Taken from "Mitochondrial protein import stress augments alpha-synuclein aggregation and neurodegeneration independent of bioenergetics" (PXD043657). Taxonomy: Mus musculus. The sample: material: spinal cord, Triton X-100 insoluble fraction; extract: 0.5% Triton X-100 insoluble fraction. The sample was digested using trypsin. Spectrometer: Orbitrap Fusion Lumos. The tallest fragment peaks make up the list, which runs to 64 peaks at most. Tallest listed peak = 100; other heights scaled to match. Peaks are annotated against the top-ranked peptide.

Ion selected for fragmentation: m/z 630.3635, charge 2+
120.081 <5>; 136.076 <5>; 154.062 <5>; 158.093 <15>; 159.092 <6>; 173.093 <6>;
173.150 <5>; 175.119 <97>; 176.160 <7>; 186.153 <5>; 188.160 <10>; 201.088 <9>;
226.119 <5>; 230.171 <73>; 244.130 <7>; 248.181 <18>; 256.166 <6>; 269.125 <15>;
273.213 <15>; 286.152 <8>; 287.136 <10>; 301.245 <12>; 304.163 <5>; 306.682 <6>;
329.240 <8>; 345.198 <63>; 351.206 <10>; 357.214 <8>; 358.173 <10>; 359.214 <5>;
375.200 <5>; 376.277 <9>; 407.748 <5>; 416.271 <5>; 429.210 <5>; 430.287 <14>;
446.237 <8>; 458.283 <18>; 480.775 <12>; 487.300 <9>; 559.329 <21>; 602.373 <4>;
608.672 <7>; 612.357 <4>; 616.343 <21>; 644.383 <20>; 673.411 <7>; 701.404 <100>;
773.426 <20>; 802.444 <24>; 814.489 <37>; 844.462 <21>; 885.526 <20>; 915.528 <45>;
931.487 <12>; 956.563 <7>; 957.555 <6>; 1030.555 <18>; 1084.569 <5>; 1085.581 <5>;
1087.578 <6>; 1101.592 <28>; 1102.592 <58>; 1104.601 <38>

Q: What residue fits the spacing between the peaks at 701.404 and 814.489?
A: Taking the difference yields 113.085, in agreement with leucine or isoleucine (L/I), residue mass 113.084.

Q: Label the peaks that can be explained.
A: y1 = 175.12 | y2 = 304.16 | y3 = 375.20 | y4 = 446.24 | y8 = 802.44 | y9 = 915.53 | b1 = 345.20 | b2 = 458.28 | b3 = 559.33 | b5 = 701.40 | b6 = 814.49 | b7 = 885.53 | b8 = 956.56 | y1-17 = 158.09 | y2-18 = 286.15 | y2-17 = 287.14 | y3-17 = 358.17 | y4-17 = 429.21 | b4-18 = 612.36 | a2 = 430.29 | a5 = 673.41 | internal TA = 173.09 | internal AE = 201.09 | internal TAA-18 = 226.12 | internal TAA = 244.13 | internal AAL = 256.17 | internal ITAA = 357.21 | cleaved tag = 230.17

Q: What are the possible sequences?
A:
1. (tmt)-DITAALAAER 0.99
Probably mixed in: (tmt)-VSLDEALQR, 2+, precursor 630.36. Ions: b2 = 416.27 | y4 = 487.30 | y5 = 616.34 | b4 = 644.38 | b5 = 773.43 | b6 = 844.46 | y8 = 931.49